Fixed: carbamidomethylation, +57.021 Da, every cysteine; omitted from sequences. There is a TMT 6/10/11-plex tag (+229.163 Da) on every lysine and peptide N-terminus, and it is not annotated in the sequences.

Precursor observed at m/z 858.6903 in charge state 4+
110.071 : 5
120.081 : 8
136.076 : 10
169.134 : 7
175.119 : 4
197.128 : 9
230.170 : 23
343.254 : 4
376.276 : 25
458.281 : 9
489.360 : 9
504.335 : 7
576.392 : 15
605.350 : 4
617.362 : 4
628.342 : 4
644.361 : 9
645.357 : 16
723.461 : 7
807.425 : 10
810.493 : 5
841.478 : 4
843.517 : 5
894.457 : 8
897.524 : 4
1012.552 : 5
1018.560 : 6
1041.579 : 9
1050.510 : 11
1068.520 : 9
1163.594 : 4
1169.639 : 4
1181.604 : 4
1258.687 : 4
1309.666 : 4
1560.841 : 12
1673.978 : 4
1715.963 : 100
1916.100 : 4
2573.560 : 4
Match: VWEYSSSIQNSDNDLPVVQGSSSFSLK, probability 98%
Chemical formula: C146[13C]8H237N35[15N]2O51
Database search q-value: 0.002
Source protein: Tripartite motif-containing protein 29 (TRIM29, Q14134)
Position in protein: 516-542
Species: Homo sapiens
Peak identities:
- imm F, 120.08
- imm Y, 136.08
- intact tag, 230.17
- y1, 376.28
- y2, 489.36
- y3, 576.39
- b3, 644.36
- y4, 723.46
- b4, 807.43
- y5, 810.49
- b5, 894.46
- y6, 897.52
- y8, 1041.58
- b7-H2O, 1050.51
- b7, 1068.52
- b8-H2O, 1163.59
- y9, 1169.64
- b8, 1181.60
- b9, 1309.67

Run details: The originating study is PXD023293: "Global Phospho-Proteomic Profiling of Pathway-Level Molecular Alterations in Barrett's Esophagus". The specimen is from Homo sapiens. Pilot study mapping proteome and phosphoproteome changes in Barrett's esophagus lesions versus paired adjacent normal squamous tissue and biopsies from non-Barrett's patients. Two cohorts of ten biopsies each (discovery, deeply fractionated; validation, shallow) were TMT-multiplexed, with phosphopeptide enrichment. Experimental condition: material: esophageal biopsy; multiplexed: Barrett's esophagus, paired adjacent normal and non-Barrett's control biopsies. Digestion of the proteins employed trypsin. MS instrument: Q Exactive HF-X. Note that fragments of known charge are reported as if singly charged.